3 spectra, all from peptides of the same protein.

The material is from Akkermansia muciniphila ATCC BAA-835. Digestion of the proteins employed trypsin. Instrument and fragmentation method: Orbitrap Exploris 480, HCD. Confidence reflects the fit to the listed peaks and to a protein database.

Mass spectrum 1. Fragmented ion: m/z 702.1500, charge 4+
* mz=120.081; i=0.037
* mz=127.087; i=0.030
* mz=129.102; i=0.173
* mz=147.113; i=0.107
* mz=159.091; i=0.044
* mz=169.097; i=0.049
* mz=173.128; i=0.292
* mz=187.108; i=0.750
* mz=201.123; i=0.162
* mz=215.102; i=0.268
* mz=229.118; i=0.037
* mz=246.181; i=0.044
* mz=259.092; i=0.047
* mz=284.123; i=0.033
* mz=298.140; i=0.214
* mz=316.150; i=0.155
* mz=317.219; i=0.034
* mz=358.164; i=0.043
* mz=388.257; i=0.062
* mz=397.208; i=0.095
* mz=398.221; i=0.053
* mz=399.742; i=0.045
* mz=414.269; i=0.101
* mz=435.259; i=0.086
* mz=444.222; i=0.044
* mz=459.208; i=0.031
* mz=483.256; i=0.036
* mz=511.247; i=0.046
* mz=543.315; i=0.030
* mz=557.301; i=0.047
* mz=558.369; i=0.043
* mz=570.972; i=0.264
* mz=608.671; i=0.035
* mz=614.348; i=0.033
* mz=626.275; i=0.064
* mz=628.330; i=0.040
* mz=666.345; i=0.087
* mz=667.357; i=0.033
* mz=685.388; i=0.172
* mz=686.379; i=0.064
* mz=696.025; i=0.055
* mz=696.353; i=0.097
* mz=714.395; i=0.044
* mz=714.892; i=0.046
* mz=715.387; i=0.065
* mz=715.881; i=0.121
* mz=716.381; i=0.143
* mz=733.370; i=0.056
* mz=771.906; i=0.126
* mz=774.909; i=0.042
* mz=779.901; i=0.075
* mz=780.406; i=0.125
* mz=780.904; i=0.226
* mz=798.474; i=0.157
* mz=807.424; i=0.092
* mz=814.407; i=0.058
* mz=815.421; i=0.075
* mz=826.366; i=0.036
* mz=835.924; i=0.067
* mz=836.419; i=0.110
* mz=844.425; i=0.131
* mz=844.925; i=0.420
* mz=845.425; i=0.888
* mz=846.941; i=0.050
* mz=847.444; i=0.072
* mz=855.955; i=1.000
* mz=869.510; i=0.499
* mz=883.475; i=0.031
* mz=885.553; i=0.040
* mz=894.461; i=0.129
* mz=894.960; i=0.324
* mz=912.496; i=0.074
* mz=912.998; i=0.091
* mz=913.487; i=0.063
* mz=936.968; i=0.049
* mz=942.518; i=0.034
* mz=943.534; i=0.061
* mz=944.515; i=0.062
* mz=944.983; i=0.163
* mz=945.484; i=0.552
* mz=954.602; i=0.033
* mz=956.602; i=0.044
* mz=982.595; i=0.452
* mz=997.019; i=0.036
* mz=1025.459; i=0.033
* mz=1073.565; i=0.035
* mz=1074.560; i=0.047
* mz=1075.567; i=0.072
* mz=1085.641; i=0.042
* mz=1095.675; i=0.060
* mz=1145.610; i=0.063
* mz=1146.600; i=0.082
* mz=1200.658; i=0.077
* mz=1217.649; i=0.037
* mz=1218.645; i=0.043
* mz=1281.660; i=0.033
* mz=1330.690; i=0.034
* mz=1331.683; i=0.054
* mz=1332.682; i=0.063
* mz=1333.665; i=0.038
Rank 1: KILADSGIAIIPADNLDEAAQKAVAAVK
Match probability: 0.99
Peaks accounted for: 855.955 is y17++, 869.510 is b9+, 982.595 is b10+, 570.972 is y17+++, 129.102 is y1-H2O+, 685.388 is b7+, 798.474 is b8+, 771.906 is y15++, 147.113 is y1+, 397.208 is IPAD internal, 807.424 is y16++, 912.998 is y18++ isotope, 435.259 is b9++, 1200.658 is y12+, 912.496 is y18++, 847.444 is y17-NH3++, 626.275 is PADNLD internal, 388.257 is y4+, 1095.675 is b11+, 846.941 is y17-H2O++, 714.892 is y14++ isotope, 399.742 is b8++, 956.602 is y10+, 714.395 is y14++, 246.181 is y2+, 558.369 is y6+, 358.164 is LDE internal, 1085.641 is y11+, 885.553 is y9+, 1217.649 is y25-NH3++, 608.671 is y18+++, 317.219 is y3+, 284.123 is PAD internal, 954.602 is a10+, 543.315 is y11++
Likely co-fragmented peptide: DVTVEEVNAAMKEAAEGPLK, 3+, precursor 701.02. Ions: 215.102 is b2+, 316.150 is b3+, 414.269 is y4+, 614.348 is y6+, 1073.565 is y10+

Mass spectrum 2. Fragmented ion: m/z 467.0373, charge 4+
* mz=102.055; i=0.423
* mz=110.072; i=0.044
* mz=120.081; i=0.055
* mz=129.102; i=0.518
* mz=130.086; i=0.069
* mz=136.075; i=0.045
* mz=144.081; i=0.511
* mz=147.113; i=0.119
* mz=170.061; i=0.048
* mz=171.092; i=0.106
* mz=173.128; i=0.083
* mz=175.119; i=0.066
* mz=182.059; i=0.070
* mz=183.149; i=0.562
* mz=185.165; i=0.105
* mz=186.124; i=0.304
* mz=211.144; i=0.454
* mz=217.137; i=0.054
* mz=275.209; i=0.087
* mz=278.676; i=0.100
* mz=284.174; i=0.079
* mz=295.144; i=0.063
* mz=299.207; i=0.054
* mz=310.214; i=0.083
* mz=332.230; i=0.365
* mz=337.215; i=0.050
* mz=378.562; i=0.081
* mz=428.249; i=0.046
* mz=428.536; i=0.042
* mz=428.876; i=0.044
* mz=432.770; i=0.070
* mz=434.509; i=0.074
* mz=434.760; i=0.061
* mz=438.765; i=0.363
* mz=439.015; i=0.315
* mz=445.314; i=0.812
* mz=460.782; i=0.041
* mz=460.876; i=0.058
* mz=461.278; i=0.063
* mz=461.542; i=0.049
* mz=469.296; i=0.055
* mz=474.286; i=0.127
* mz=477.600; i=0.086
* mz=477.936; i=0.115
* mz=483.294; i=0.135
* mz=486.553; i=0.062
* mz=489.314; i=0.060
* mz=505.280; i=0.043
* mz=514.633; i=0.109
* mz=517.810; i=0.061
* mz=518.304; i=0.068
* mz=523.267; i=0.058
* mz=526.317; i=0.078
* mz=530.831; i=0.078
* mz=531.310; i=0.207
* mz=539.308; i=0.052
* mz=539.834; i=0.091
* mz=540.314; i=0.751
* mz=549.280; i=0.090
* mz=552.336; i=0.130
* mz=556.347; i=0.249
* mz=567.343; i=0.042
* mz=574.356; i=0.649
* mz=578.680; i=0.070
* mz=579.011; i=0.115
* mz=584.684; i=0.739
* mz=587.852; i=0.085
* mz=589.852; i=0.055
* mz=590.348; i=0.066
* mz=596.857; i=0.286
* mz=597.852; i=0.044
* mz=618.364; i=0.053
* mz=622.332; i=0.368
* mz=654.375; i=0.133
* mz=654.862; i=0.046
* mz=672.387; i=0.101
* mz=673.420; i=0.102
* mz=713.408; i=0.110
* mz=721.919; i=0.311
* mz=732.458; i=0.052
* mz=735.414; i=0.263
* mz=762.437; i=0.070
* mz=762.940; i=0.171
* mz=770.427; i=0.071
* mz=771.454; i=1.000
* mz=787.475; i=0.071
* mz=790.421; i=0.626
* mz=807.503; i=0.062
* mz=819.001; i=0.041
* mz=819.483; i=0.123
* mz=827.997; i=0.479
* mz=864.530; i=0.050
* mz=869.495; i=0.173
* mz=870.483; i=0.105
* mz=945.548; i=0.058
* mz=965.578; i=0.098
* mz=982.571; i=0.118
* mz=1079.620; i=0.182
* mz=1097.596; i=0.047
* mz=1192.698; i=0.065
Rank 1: IPLVVRLEGTNVEIGKK
Match probability: 0.99
Peaks accounted for: 771.454 is y14++, 445.314 is y4+, 584.684 is y16+++, 574.356 is y5+, 183.149 is a2+, 129.102 is y1-H2O+, 827.997 is y15++, 211.144 is b2+, 102.055 is immonium E, 332.230 is y3+, 438.765 is y16++++, 439.015 is y16++++ isotope, 721.919 is y13++, 186.124 is GK internal, 596.857 is b11++, 556.347 is y5-H2O+, 762.940 is y14-NH3++, 552.336 is y15+++, 819.483 is y15-NH3++, 147.113 is y1+, 713.408 is y13-NH3++, 514.633 is y14+++, 673.420 is y6+, 672.387 is y12++, 278.676 is y5-H2O++, 539.834 is b10++, 275.209 is y2+, 587.852 is b11-H2O++, 310.214 is PLV internal, 530.831 is b10-H2O++, 787.475 is y7+, 762.437 is y14-H2O++, 130.086 is y1-NH3+, 1192.698 is b11+, 489.314 is b9++, 945.548 is y9+, 299.207 is IGK internal, 337.215 is y6++, 428.249 is EIGK internal, 819.001 is y15-H2O++

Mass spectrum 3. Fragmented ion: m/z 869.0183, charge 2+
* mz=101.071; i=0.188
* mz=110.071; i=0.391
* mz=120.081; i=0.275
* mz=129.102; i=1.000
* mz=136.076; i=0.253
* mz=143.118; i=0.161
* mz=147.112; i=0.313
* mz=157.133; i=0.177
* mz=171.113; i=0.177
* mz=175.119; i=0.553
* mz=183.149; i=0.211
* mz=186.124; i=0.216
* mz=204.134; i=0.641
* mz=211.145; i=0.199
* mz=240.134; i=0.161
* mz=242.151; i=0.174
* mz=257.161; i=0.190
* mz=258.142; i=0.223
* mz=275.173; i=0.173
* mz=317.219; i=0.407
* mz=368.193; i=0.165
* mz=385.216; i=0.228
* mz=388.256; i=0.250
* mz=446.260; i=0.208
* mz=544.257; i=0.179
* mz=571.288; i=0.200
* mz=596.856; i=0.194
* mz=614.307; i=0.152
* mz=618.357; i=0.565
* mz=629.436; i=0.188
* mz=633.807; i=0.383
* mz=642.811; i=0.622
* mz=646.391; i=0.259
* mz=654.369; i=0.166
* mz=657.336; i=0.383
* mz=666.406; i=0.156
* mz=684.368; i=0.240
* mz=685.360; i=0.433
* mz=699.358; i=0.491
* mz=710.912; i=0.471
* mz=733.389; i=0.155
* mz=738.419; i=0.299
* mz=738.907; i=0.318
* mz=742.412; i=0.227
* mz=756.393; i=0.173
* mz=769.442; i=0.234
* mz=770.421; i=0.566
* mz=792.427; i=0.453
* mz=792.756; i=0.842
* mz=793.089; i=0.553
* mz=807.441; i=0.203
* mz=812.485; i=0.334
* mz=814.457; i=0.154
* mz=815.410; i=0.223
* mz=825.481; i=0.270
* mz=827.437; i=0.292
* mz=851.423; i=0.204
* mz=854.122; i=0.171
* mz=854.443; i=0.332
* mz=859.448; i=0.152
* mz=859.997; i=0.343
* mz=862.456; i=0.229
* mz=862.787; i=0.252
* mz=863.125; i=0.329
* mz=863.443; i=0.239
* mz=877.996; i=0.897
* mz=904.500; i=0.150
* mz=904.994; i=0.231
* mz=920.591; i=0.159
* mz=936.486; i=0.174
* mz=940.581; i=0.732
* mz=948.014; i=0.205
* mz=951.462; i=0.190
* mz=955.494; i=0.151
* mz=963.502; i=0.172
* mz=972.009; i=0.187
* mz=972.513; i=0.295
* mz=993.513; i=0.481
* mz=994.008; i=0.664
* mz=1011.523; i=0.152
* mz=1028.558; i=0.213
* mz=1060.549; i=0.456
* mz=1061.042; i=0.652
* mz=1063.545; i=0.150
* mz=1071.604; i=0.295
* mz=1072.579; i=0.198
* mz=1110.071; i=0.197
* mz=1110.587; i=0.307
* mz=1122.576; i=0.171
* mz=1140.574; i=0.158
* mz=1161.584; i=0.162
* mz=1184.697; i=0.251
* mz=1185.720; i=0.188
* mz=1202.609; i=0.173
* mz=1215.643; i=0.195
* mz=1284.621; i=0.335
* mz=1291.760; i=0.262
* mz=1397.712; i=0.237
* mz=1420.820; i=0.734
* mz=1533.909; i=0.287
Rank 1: IPLVVRLEGTNVEIGK
Match probability: 0.99
Peaks accounted for: 129.102 is y1-H2O+, 1420.820 is b13+, 204.134 is y2+, 710.912 is b13++, 317.219 is y3+, 812.485 is y15++, 147.112 is y1+, 1533.909 is b14+, 1291.760 is b12+, 646.391 is b12++, 742.412 is y7-H2O+, 186.124 is y2-H2O+, 183.149 is a2+, 446.260 is y4+, 211.145 is b2+, 596.856 is b11++, 920.591 is b8+

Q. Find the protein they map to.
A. Succinate--CoA ligase [ADP-forming] subunit beta (sucC, B2UMH5).

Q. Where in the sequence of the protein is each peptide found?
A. IPLVVRLEGTNVEIGK (350-365), IPLVVRLEGTNVEIGKK (350-366), KILADSGIAIIPADNLDEAAQKAVAAVK (366-393).

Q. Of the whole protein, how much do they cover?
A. 44 of 393 residues, which is 11%.